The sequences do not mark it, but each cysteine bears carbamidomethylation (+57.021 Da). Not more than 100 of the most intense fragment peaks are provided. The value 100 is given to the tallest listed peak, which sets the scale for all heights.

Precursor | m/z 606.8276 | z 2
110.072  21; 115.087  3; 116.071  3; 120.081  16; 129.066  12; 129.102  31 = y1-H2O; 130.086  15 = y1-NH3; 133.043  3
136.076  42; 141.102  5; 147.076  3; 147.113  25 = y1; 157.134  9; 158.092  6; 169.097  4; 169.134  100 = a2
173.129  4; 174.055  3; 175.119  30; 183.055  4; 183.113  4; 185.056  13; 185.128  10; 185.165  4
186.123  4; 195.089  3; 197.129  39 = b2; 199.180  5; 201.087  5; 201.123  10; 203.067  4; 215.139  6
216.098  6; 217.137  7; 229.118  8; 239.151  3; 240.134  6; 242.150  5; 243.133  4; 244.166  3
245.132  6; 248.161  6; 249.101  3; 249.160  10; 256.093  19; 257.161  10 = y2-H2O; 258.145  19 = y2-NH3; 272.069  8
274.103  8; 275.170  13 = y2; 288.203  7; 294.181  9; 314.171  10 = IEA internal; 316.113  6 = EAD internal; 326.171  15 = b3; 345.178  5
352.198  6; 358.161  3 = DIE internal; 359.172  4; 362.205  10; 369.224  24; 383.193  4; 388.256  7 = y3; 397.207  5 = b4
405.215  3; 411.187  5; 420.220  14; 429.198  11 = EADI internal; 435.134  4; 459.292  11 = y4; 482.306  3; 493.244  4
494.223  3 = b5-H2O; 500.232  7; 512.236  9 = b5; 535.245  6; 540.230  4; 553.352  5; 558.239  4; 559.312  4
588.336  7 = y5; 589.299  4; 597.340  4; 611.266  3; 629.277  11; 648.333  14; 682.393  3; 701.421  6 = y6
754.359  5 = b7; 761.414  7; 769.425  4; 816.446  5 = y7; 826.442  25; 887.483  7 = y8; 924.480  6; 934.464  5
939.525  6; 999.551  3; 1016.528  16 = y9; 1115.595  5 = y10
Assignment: PVEADIEAIQK
Certainty: 99%
Modifications: none
Formula: C53H89N13O19
Theoretical neutral mass: 1211.6398 Da

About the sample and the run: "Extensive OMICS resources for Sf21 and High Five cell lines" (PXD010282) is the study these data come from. Species listed for the study: Spodoptera frugiperda and Trichoplusia ni. Recorded for this sample: strain: Sf21; material: cells; extract: tryptic peptides, high pH reversed-phase prefractionated; method: MaxQuant Andromeda peak list, HCD FTMS. Digestion enzyme: trypsin. Note that fragments of known charge are reported as if singly charged.